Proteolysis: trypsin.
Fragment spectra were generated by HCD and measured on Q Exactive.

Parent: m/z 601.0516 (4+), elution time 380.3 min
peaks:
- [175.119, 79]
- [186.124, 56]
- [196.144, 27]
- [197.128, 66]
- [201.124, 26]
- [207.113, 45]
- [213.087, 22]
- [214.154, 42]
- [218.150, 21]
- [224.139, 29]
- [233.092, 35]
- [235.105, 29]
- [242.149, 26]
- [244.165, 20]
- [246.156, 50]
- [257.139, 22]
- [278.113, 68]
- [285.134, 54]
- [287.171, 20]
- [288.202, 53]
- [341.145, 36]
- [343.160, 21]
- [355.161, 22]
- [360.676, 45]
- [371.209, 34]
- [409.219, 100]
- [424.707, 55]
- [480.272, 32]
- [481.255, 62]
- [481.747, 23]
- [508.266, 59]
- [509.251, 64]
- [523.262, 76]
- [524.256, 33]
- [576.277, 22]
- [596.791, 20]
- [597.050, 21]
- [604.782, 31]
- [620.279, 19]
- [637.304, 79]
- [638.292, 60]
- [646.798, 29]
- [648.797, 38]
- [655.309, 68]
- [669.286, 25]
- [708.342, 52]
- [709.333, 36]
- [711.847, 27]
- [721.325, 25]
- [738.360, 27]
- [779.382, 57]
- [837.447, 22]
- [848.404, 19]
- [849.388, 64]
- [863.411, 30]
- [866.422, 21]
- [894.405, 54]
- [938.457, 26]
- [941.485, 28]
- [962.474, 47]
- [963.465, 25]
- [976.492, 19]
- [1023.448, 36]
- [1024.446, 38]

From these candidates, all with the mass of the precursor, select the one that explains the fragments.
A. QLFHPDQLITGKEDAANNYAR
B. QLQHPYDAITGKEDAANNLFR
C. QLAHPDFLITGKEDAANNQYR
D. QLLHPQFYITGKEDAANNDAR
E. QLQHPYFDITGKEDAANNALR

Selected: A, QLFHPDQLITGKEDAANNYAR. Matched b and y ions per candidate: 17 for A, 2 for B, 4 for C, 4 for D and 4 for E.

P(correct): 99%
Assignments:
y3 409.22
y5 637.30
y1 175.12
y4 523.26
y12++ 655.31
NY internal 278.11
b7-NH3 849.39
b4-NH3 509.25
b4-H2O 508.27
y7 779.38
GK internal 186.12
b7-H2O++ 424.71
y8 894.41
FH internal 285.13
y6 708.34
y2 246.16
b8-NH3 962.47
b6-H2O++ 360.68
a2 214.15
y9 iso1 1024.45
y9 1023.45
PDQ internal 341.15
b3-H2O 371.21
y11++ 604.78
b2-H2O 224.14
y12-NH3++ 646.80
y13++ 711.85
b6 738.36
y17++ 938.46
b2 242.15
b6-NH3 721.33
y10++ 576.28
FH-CO internal 257.14
PD internal 213.09
b7 866.42
TGK internal 287.17
precursor-NH3++++ 596.79
b7-H2O 848.40
y5-NH3 620.28